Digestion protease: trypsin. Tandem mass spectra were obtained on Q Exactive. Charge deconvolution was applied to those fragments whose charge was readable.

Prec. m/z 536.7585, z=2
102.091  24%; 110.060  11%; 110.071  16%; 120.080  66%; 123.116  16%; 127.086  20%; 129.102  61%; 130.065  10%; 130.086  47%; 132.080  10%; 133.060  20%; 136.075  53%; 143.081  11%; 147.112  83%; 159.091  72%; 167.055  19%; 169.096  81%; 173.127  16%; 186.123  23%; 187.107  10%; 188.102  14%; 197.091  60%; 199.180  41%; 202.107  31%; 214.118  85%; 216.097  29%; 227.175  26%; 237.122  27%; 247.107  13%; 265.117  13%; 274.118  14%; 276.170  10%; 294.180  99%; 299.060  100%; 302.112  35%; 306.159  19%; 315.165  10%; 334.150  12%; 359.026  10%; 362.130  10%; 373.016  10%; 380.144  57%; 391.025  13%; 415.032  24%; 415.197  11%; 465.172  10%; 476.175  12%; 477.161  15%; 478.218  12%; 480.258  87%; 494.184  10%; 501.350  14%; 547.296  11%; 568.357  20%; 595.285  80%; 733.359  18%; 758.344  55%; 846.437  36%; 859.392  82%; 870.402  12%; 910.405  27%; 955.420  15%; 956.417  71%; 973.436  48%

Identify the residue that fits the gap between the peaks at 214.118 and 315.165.
A gap of 101.047 fits threonine (T), residue mass 101.048.

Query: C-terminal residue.
Lysine, symbol K.

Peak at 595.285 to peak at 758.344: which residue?
That is a gap of 163.059, so it matches tyrosine (Y) (residue mass 163.063).

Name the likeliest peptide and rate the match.
- VNTYDWFK | 0.99

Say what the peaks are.
294.180  y2
480.258  y3
214.118  b2
147.112  y1
859.392  y6
595.285  y4
159.091  immonium W
956.417  y7-NH3
120.080  immonium F
129.102  y1-H2O
197.091  b2-NH3
380.144  TYD internal
758.344  y5
136.075  immonium Y
973.436  y7
130.086  y1-NH3
302.112  DW internal
216.097  NT internal
237.122  TY-CO internal
186.123  a2
955.420  y7-H2O
188.102  NT-CO internal
274.118  DW-CO internal
265.117  TY internal
247.107  TY-H2O internal
478.218  y7-H2O++
276.170  y2-H2O
362.130  TYD-H2O internal
465.172  YDW internal
494.184  NTYD internal
315.165  b3

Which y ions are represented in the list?
y1, y2, y3, y4, y5, y6 and y7.